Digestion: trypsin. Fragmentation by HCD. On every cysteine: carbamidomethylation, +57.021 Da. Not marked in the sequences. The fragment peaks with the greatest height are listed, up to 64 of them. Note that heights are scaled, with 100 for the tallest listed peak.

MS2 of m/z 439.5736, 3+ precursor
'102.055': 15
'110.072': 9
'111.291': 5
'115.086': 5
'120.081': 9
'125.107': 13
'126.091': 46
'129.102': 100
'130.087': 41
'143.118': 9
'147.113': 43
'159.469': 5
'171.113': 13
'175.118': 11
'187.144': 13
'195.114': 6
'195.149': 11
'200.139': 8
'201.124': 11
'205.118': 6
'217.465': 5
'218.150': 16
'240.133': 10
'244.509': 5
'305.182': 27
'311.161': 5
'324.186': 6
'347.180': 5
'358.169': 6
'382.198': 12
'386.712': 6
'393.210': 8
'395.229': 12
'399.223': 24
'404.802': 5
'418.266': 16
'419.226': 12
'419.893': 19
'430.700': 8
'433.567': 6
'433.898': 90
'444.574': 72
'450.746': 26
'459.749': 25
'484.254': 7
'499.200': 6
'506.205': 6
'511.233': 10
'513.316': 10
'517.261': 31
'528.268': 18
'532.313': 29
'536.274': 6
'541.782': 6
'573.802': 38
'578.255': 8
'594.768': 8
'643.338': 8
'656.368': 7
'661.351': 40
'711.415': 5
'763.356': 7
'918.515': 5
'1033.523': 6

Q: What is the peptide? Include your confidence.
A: (+42.01)-KLDEKENLSAK
Posterior probability: 0.99
Could also be: none

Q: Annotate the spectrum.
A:
102.055 E immonium
129.102 y(1)-H2O
130.087 y(1)-NH3
143.118 a(1)
147.113 y(1)
171.113 b(1)
200.139 y(2)-H2O
201.124 y(2)-NH3
218.150 y(2)
305.182 y(3)
382.198 b(3)-NH3
386.712 y(7)-NH3++
393.210 b(6)++
395.229 y(7)++
399.223 b(3)
418.266 y(4)
433.567 precursor-H2O+++
433.898 precursor-NH3+++
450.746 y(8)-H2O++
459.749 y(8)++
511.233 b(4)-NH3
517.261 y(9)++
528.268 b(4)
532.313 y(5)
573.802 y(10)++
643.338 y(6)-H2O
656.368 b(5)
661.351 y(6)
1033.523 y(9)

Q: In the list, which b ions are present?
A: b1, b3, b4, b5 and b6.